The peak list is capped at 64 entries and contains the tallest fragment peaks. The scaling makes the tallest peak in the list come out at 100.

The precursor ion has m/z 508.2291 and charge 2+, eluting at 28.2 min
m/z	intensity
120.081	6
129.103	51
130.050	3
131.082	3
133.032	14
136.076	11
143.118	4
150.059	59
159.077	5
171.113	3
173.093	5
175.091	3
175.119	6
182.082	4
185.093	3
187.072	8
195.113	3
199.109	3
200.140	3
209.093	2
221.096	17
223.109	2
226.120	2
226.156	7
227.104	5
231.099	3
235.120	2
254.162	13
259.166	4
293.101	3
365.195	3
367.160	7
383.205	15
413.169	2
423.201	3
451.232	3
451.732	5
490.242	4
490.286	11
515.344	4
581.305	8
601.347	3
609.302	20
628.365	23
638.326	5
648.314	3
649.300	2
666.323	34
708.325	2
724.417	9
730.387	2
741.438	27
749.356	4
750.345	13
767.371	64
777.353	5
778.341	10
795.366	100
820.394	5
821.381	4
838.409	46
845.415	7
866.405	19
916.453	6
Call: RPEPEGEAM (99%)
Modifications: none
Molecular formula: C41H66N12O16S
Calculated monoisotopic mass: 1014.4440 Da
Intensity explained: 61%
Bonds covered: 6 of 8
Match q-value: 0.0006
From protein: Ubiquitin carboxyl-terminal hydrolase 22 (USP22, Q9UPT9)
Protein positions: 4-12
Precursor neutral mass: 1014.444 Da
Annotation: 150.059 [y1], 221.096 [y2], 254.162 [b2], 383.205 [b3], 609.302 [b5], 666.323 [b6], 795.366 [b7], 866.405 [b8], 365.195 [b3-H2O], 648.314 [b6-H2O], 649.300 [b6-NH3], 777.353 [b7-H2O], 778.341 [b7-NH3], 581.305 [a5], 638.326 [a6], 767.371 [a7], 838.409 [a8], 159.077 [int EG-CO], 187.072 [int EG], 199.109 [int PE-CO], 209.093 [int PE-H2O], 227.104 [int PE], 413.169 [int EPEG]

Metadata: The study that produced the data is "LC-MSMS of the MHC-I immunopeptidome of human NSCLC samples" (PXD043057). This sample is of Homo sapiens origin. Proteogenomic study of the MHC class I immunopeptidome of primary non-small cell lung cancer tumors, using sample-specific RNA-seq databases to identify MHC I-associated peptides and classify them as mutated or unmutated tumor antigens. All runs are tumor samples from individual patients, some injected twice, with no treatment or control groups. The sample: material: lung tumor tissue; clinical group: non-small cell lung carcinoma; extract: MHC class I immunoprecipitation (W6/32), eluted peptides. Note that the peptides were measured with no protease digestion. MS/MS acquired on orbitrap.